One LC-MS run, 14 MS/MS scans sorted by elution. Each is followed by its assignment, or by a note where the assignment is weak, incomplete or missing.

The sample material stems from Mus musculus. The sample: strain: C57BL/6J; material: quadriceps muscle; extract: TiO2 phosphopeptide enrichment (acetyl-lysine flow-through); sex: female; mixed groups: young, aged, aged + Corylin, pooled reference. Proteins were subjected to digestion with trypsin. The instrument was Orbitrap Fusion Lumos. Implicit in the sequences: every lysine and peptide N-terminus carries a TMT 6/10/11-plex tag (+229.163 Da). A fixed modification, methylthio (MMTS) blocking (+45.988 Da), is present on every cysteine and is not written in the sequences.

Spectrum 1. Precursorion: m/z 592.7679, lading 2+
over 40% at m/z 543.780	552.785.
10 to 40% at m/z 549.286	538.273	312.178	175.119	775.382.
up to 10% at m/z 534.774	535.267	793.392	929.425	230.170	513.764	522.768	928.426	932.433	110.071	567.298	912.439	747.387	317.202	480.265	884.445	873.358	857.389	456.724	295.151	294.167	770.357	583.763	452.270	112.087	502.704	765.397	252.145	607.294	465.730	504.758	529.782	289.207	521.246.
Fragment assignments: 175.12 is y1, 312.18 is y2, 538.27 is y4, 317.20 is b1, 480.27 is b2, 873.36 is b5, 294.17 is y2-H2O, 295.15 is y2-NH3, 521.25 is y4-NH3, 607.29 is y5-H3PO4, 770.36 is y6-H3PO4, 549.29 is b3-H3PO4, 775.38 is b5-H3PO4, 912.44 is b6-H3PO4, 456.72 is b6-H3PO4^2+, 289.21 is a1, 452.27 is a2, 543.78 is precursor-H3PO4^2+, 583.76 is precursor-H2O^2+, 110.07 is imm(H), 112.09 is imm(R-NH3), 230.17 is tag ion
Putative peptide: SYS[Phospho]PEHR
Reliability: 99%
Mass error: -1.1 ppm
Backbone bonds with an ion: 5 of 6
Stretches of unproven order: P4-E5

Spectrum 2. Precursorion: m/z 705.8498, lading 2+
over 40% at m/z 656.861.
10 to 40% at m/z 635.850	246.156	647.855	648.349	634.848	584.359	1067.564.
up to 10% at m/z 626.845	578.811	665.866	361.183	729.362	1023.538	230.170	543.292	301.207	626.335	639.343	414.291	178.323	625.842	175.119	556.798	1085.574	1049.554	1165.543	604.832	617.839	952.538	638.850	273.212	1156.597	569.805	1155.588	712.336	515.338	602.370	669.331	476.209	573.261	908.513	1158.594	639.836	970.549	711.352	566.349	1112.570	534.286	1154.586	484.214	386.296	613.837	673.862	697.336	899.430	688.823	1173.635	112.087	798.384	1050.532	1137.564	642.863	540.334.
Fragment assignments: 175.12 is y1, 246.16 is y2, 361.18 is y3, 476.21 is y4, 729.36 is y6, 301.21 is b1, 414.29 is b2, 515.34 is b3, 1165.54 is b8, 711.35 is y6-H2O, 712.34 is y6-NH3, 798.38 is y7-H3PO4, 899.43 is y8-H3PO4, 584.36 is b4-H3PO4, 952.54 is b7-H3PO4, 1067.56 is b8-H3PO4, 534.29 is b8-H3PO4^2+, 569.81 is b9-H3PO4^2+, 273.21 is a1, 386.30 is a2, 656.86 is precursor-H3PO4^2+, 697.34 is precursor-NH3^2+, 484.21 is internal PRDD, 112.09 is imm(R-NH3), 230.17 is tag ion
Putative peptide: ALTS[Phospho]PRDDAR
Reliability: 99%
Mass error: -1.2 ppm
Backbone bonds with an ion: 8 of 9
Stretches of unproven order: P5-R6

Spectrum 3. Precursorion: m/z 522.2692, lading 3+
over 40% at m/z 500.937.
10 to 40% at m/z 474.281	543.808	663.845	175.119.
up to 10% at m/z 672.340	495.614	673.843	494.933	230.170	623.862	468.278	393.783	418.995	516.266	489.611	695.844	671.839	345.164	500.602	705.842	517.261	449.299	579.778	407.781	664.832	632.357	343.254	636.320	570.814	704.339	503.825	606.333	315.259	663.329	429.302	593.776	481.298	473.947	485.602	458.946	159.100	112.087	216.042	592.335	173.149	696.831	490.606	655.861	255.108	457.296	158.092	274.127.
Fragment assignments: 175.12 is y1, 343.25 is b1, 457.30 is b2, 407.78 is b3^2+, 481.30 is b4^2+, 695.84 is b7^2+, 158.09 is y1-NH3, 315.26 is a1, 429.30 is a2, 489.61 is precursor-H3PO4^3+, 500.94 is precursor-CH4SO^3+, 516.27 is precursor-H2O^3+, 112.09 is imm(R-NH3), 216.04 is imm(Y(ph)), 230.17 is tag ion
Putative peptide: INKM[Oxidation]Y[Phospho]ADR
Reliability: 90%
Mass error: -1.8 ppm
Backbone bonds with an ion: 5 of 7
Stretches of unproven order: Y5-D7

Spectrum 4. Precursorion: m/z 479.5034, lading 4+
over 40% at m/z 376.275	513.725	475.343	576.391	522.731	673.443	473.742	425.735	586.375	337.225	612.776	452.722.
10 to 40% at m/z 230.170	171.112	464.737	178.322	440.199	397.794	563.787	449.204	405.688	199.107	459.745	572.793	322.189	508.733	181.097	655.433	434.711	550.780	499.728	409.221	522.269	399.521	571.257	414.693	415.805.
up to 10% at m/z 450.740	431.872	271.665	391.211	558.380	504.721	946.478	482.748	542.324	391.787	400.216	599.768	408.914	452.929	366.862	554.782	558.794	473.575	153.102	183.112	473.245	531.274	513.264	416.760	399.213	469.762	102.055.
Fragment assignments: 376.28 is y1, 475.34 is y2, 576.39 is y3, 673.44 is y4, 337.23 is y4^2+, 414.69 is b5^2+, 522.73 is b7^2+, 571.26 is b8^2+, 558.38 is y3-H2O, 655.43 is y4-H2O, 542.32 is b3-H3PO4, 271.67 is b3-H3PO4^2+, 322.19 is b4-H3PO4^2+, 405.69 is b5-H2O^2+, 409.22 is b6-H3PO4^2+, 449.20 is b6-H2O^2+, 946.48 is b7-H3PO4, 473.74 is b7-H3PO4^2+, 513.73 is b7-H2O^2+, 522.27 is b8-H3PO4^2+, 572.79 is b9-H3PO4^2+, 612.78 is b9-H2O^2+, 171.11 is internal PT-CO, 181.10 is internal PT-H2O, 199.11 is internal PT, 102.06 is imm(E), 230.17 is tag ion
Putative peptide: RSS[Phospho]TSSEPTPTVK
Reliability: 65%
Lower-ranked matches: RS[Phospho]STSSEPTPTVK (30%); RSST[Phospho]SSEPTPTVK (5%)
The peaks do not settle the modification site.

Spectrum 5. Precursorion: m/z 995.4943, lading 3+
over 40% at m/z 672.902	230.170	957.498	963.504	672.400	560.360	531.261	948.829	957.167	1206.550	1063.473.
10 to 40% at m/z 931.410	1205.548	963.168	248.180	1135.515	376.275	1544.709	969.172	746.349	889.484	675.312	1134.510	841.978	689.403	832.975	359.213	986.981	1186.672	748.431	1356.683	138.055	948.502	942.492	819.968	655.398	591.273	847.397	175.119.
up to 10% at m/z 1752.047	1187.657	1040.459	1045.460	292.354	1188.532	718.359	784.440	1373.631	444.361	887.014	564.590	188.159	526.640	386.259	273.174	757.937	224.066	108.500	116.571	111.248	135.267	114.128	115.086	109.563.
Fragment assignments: 376.28 is y1, 560.36 is y3, 689.40 is y4, 889.48 is y6, 672.40 is y8^2+, 359.21 is b1, 531.26 is b3, 675.31 is b5, 746.35 is b6, 847.40 is b7, 1063.47 is b9, 1134.51 is b10, 1205.55 is b11, 1373.63 is b13, 1045.46 is b9-H2O, 718.36 is a6, 655.40 is internal PKAE, 784.44 is internal PKAEE, 230.17 is tag ion, 672.90 is y8^2+ isotope, 1206.55 is b11 isotope
Putative peptide: EGDGSATTDAAPATS[Phospho]PKAEEPSK
Reliability: 85%
Lower-ranked matches: EGDGSATTDAAPAT[Phospho]SPKAEEPSK (10%)
The peaks do not settle the modification site.
Mass error: -0.7 ppm
Backbone bonds with an ion: 14 of 22
Stretches of unproven order: G2-D3, G4-S5, T8-D9, P12-A13, T14-S15, P16-K17, A18-E19, P21-S22

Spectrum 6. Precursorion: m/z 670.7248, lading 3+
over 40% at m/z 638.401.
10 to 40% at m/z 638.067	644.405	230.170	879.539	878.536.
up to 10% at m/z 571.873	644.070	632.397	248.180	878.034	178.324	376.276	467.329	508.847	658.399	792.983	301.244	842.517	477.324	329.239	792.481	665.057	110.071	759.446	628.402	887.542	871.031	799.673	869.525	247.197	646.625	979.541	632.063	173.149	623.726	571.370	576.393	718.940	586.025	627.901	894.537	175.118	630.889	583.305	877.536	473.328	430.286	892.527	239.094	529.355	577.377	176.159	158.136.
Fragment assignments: 376.28 is y1, 477.32 is y2, 576.39 is y3, 467.33 is y4^2+, 329.24 is b1, 430.29 is b2, 529.36 is b3, 658.40 is b4, 759.45 is b5, 508.85 is y5-H3PO4^2+, 577.38 is y6-H3PO4^2+, 627.90 is y7-H3PO4^2+, 792.48 is y10-H3PO4^2+, 979.54 is b7-H3PO4, 301.24 is a1, 638.07 is precursor-H3PO4^3+, 110.07 is imm(H), 230.17 is tag ion, 628.40 is y7-H3PO4^2+ isotope, 792.98 is y10-H3PO4^2+ isotope
Putative peptide: VTVETHT[Phospho]KVTK
Reliability: 99%
Mass error: -0.3 ppm
Backbone bonds with an ion: 9 of 10
Stretches of unproven order: H6-T7

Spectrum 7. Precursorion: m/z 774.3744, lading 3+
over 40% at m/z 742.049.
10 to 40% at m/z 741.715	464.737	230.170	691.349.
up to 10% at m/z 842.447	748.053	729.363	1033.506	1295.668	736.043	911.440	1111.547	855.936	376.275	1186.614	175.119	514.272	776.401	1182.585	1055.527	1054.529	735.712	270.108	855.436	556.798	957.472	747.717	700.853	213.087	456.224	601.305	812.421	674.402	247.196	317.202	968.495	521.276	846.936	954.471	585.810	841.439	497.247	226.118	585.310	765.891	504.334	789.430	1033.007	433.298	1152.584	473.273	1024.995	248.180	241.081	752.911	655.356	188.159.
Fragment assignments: 175.12 is y1, 514.27 is y5, 601.31 is y6, 729.36 is y8, 842.45 is y9, 957.47 is y10, 1054.53 is y11, 1111.55 is y12, 1182.59 is y13, 1295.67 is y14, 317.20 is b1, 497.25 is y5-NH3, 464.74 is b7-H3PO4^2+, 521.28 is b8-H3PO4^2+, 556.80 is b9-H3PO4^2+, 585.31 is b10-H3PO4^2+, 691.35 is b12-H3PO4^2+, 776.40 is b14-H3PO4^2+, 855.44 is b16-H3PO4^2+, 741.72 is precursor-H3PO4^3+, 226.12 is internal AGP, 270.11 is internal GPD, 230.17 is tag ion, 585.81 is b10-H3PO4^2+ isotope, 1055.53 is y11 isotope
Putative peptide: SAAS[Phospho]REDLAGPDIGASPQGGR
Reliability: 80%
Lower-ranked matches: S[Phospho]AASREDLAGPDIGASPQGGR (15%)
The peaks do not settle the modification site.

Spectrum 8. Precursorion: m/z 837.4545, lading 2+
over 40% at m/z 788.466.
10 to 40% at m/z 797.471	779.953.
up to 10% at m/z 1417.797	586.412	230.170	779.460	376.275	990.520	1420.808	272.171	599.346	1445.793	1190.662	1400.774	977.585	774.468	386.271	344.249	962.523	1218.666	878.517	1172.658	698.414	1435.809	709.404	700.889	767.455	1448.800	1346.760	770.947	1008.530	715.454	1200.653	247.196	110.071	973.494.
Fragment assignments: 376.28 is y1, 586.41 is y3, 715.45 is y4, 878.52 is y5, 977.59 is y6, 386.27 is b1, 1190.66 is y9-H3PO4, 599.35 is b4-H3PO4, 698.41 is b5-H3PO4, 990.52 is b7-H3PO4, 1200.65 is b9-H3PO4, 788.47 is precursor-H3PO4^2+, 230.17 is tag ion
Putative peptide: RSGS[Phospho]VYEPLK
Reliability: 60%
Lower-ranked matches: RS[Phospho]GSVYEPLK (40%)
The peaks do not settle the modification site.

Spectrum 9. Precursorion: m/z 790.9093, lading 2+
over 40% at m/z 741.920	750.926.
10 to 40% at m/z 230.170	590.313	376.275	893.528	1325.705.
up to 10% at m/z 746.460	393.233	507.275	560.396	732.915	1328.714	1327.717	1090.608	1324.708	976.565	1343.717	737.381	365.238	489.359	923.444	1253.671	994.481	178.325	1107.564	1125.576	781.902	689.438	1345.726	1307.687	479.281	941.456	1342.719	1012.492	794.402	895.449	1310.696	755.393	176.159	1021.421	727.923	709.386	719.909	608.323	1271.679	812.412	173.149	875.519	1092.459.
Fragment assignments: 376.28 is y1, 489.36 is y2, 560.40 is y3, 689.44 is y4, 746.46 is y5, 893.53 is y6, 393.23 is b1, 507.28 is b2, 1021.42 is b6, 1092.46 is b7, 875.52 is y6-H2O, 976.57 is y7-H3PO4, 1090.61 is y8-H3PO4, 590.31 is b3-H3PO4, 737.38 is b4-H3PO4, 794.40 is b5-H3PO4, 923.44 is b6-H3PO4, 994.48 is b7-H3PO4, 1107.56 is b8-H3PO4, 365.24 is a1, 479.28 is a2, 741.92 is precursor-H3PO4^2+, 781.90 is precursor-H2O^2+, 230.17 is tag ion
Putative peptide: YNT[Phospho]FGEALK
Reliability: 99%
Mass error: -0.8 ppm
Backbone bonds with an ion: 8 of 8
Stretches of unproven order: none

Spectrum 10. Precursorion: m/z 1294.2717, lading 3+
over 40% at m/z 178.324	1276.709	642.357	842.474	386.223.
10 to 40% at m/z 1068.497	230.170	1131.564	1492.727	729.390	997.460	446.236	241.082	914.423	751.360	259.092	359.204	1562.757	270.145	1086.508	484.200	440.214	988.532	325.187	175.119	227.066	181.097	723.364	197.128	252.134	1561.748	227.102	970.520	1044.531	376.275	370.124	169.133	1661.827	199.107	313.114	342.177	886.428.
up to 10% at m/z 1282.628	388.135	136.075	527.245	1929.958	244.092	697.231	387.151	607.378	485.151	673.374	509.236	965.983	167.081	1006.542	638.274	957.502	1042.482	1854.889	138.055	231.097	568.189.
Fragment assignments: 175.12 is y1, 359.20 is y3, 446.24 is y4, 642.36 is y6, 729.39 is y7, 842.47 is y8, 957.50 is y9, 1044.53 is y10, 1131.56 is y11, 1492.73 is y14, 484.20 is b2, 638.27 is b4, 751.36 is b5, 914.42 is b6, 1086.51 is b8, 1282.63 is b10, 342.18 is y3-NH3, 1561.75 is y15-H3PO4, 1929.96 is y19-H3PO4, 386.22 is b2-H3PO4, 997.46 is b7-H2O, 988.53 is b8-H3PO4, 1068.50 is b8-H2O, 723.36 is a5, 886.43 is a6, 169.13 is internal PV-CO, 181.10 is internal PT-H2O, 197.13 is internal PV, 199.11 is internal PT, 244.09 is internal QD, 252.13 is internal TAP-H2O, 270.15 is internal TAP, 325.19 is internal PVQ, 440.21 is internal PVQD, 527.25 is internal PVQDS, 136.08 is imm(Y), 230.17 is tag ion, 1562.76 is y15-H3PO4 isotope
Putative peptide: SS[Phospho]PGLYTAPVQDSLQPTAVS[Phospho]PTYSSDISPVSPSR
Reliability: 85%
Lower-ranked matches: S[Phospho]SPGLYTAPVQDSLQPTAVS[Phospho]PTYSSDISPVSPSR (10%)
The peaks do not settle the modification site.
Mass error: -3.3 ppm
Backbone bonds with an ion: 16 of 33
Stretches of unproven order: S1-S2, P3-G4, T7-A8, P9-V10, Q11-S20, P21-Y23, P29-V30, P32-S33

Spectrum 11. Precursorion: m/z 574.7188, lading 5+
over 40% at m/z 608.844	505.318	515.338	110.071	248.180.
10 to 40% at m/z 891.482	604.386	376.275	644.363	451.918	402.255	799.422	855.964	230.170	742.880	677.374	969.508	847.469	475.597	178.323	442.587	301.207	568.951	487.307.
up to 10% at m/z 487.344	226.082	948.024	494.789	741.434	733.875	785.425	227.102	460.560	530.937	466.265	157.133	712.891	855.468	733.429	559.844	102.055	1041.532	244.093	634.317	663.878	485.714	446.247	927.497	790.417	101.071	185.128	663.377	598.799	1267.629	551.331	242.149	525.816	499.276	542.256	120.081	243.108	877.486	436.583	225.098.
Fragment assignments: 376.28 is y1, 505.32 is y2, 604.39 is y3, 733.43 is y4, 847.47 is y5, 301.21 is b1, 402.26 is b2, 515.34 is b3, 741.43 is b5, 927.50 is b7, 742.88 is b12^2+, 799.42 is b13^2+, 855.96 is b14^2+, 891.48 is b15^2+, 948.02 is b16^2+, 487.31 is y2-H2O, 733.88 is b12-H2O^2+, 790.42 is b13-H2O^2+, 487.34 is a3, 157.13 is internal LA-CO, 185.13 is internal LA, 226.08 is internal NE-H2O, 227.10 is internal PE, 242.15 is internal IQ, 243.11 is internal QN, 244.09 is internal NE, 101.07 is imm(Q), 102.06 is imm(E), 230.17 is tag ion
Putative peptide: ATLPEADGERQSILAIQNEVEK
Reliability: 99%
Mass error: -0.8 ppm
Backbone bonds with an ion: 15 of 21
Stretches of unproven order: P4-E5, A6-D7, G8-S12

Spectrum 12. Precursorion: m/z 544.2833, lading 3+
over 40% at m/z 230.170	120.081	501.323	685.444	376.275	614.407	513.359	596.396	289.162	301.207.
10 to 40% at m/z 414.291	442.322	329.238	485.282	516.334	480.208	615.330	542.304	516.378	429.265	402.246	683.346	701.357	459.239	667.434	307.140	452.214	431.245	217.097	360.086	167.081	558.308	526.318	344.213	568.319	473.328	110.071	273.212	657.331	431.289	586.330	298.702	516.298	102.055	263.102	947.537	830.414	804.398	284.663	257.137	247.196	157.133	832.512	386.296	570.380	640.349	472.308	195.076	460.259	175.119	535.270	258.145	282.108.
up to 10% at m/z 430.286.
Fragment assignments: 175.12 is y1, 289.16 is y3, 402.25 is y4, 329.24 is b1, 442.32 is b2, 513.36 is b3, 614.41 is b4, 685.44 is b5, 832.51 is b6, 947.54 is b7, 485.28 is y5-H3PO4, 586.33 is y6-H3PO4, 701.36 is y7-H3PO4, 596.40 is b4-H2O, 667.43 is b5-H2O, 120.08 is imm(F), 230.17 is tag ion
Putative peptide: VLATAFDTT[Phospho]LGGR
Reliability: 95%
Lower-ranked matches: VLATAFDT[Phospho]TLGGR (5%)
The peaks do not settle the modification site.
Mass error: -3.0 ppm
Backbone bonds with an ion: 10 of 12
Stretches of unproven order: T8-T9

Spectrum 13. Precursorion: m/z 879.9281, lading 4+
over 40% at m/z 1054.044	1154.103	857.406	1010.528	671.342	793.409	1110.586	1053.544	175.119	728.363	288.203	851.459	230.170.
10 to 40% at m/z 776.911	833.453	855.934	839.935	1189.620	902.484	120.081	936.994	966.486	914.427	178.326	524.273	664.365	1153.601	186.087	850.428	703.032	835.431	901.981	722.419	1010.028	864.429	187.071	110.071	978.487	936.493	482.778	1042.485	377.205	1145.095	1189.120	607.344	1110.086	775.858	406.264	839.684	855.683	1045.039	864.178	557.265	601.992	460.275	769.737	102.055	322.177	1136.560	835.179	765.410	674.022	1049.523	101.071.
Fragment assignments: 175.12 is y1, 288.20 is y2, 722.42 is y6, 851.46 is y7, 966.49 is y8, 776.91 is y11^2+, 833.45 is y12^2+, 901.98 is y13^2+, 377.21 is b1, 524.27 is b2, 671.34 is b3, 728.36 is b4, 857.41 is b5, 914.43 is b6, 1042.49 is b7, 936.49 is y14-H3PO4^2+, 1010.03 is y15-H3PO4^2+, 1053.54 is y16-H3PO4^2+, 1110.09 is y17-H3PO4^2+, 1153.60 is y18-H3PO4^2+, 1189.12 is y19-H3PO4^2+, 460.28 is b2-CH4SO, 607.34 is b3-CH4SO, 664.37 is b4-CH4SO, 793.41 is b5-CH4SO, 850.43 is b6-CH4SO, 978.49 is b7-CH4SO, 1049.52 is b8-CH4SO, 1136.56 is b9-CH4SO, 186.09 is internal GQ, 187.07 is internal GE, 101.07 is imm(Q), 102.06 is imm(E), 110.07 is imm(H), 120.08 is imm(F), 230.17 is tag ion, 902.48 is y13^2+ isotope, 936.99 is y14-H3PO4^2+ isotope, 1010.53 is y15-H3PO4^2+ isotope, 1054.04 is y16-H3PO4^2+ isotope, 1154.10 is y18-H3PO4^2+ isotope, 1189.62 is y19-H3PO4^2+ isotope
Putative peptide: M[Oxidation]FFGEGQASLSFS[Phospho]HLNKDDEGLYTLR
Reliability: 95%
Mass error: -0.1 ppm
Backbone bonds with an ion: 15 of 25
Stretches of unproven order: A8-S13, N16-D18, G21-T24

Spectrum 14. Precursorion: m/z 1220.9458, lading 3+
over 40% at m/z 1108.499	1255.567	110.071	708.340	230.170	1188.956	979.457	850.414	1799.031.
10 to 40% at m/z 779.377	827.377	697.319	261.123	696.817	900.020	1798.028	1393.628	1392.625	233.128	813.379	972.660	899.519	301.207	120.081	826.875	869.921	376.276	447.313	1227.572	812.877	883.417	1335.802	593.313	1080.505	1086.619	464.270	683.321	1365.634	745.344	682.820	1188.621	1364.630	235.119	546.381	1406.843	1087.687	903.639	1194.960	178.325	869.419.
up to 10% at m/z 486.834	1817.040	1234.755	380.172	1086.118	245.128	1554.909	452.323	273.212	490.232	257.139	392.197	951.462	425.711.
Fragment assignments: 376.28 is y1, 447.31 is y2, 546.38 is y3, 903.64 is y4, 452.32 is y4^2+, 301.21 is b1, 464.27 is b2, 593.31 is b3, 708.34 is b4, 779.38 is b5, 850.41 is b6, 979.46 is b7, 1108.50 is b8, 1255.57 is b9, 1392.63 is b10, 696.82 is b10^2+, 745.34 is b11^2+, 826.88 is b12^2+, 883.42 is b13^2+, 972.66 is y5-H3PO4, 486.83 is y5-H3PO4^2+, 1087.69 is y6-H3PO4, 1234.76 is y7-H3PO4, 1335.80 is y8-H3PO4, 1406.84 is y9-H3PO4, 1798.03 is y12-H3PO4, 899.52 is y12-H3PO4^2+, 1086.12 is y15-H3PO4^2+, 273.21 is a1, 951.46 is a7, 1080.51 is a8, 1227.57 is a9, 1364.63 is a10, 233.13 is internal PY-CO, 235.12 is internal HP, 245.13 is internal PF, 261.12 is internal PY, 392.20 is internal PFF, 110.07 is imm(H), 120.08 is imm(F), 230.17 is tag ion, 697.32 is b10^2+ isotope, 827.38 is b12^2+ isotope, 900.02 is y12-H3PO4^2+ isotope, 1086.62 is y15-H3PO4^2+ isotope, 1365.63 is a10 isotope, 1393.63 is b10 isotope, 1799.03 is y12-H3PO4 isotope
Putative peptide: AYEDAAEEFHPYIPFFATFDS[Phospho]KVAK
Reliability: 99%
Mass error: -1.2 ppm
Backbone bonds with an ion: 17 of 24
Stretches of unproven order: P14-S21